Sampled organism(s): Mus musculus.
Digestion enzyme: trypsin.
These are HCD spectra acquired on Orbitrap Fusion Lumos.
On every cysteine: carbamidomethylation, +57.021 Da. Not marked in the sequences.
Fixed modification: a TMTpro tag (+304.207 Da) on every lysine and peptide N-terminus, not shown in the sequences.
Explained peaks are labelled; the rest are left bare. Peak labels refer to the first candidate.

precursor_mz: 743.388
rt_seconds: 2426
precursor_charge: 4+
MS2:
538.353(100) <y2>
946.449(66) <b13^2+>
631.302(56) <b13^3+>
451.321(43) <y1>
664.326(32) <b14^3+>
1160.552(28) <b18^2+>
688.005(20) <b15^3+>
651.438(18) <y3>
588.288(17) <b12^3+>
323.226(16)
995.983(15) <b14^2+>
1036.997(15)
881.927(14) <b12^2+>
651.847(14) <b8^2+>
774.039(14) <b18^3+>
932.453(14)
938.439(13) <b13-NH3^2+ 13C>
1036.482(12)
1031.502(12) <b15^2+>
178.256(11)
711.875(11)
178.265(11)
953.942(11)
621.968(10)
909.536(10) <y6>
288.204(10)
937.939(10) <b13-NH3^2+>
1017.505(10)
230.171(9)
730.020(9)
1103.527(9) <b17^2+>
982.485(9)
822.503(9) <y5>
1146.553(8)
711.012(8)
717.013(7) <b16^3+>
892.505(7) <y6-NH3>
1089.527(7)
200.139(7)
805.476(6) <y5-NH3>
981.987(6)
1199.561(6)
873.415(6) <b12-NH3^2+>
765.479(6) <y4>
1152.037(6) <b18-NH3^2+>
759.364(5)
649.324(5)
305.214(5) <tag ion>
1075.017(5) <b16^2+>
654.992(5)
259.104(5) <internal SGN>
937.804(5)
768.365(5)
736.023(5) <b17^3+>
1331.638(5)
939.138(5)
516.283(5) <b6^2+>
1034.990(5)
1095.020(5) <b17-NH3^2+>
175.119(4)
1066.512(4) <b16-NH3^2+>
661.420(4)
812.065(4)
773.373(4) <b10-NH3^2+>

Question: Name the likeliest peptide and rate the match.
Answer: {"RQAQQDRDEMAEEVASGNLSK": "99%"}

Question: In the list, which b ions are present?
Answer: b6, b8, b12, b13, b14, b15, b16, b17 and b18.

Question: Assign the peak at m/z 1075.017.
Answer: Ion: b16^2+. m/z: 1075.017. Corresponds to the first 16 residues (RQAQQDRDEMAEEVAS), charge 2+.

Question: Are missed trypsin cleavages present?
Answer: Yes; the enzyme missed 2, after R1 and R7.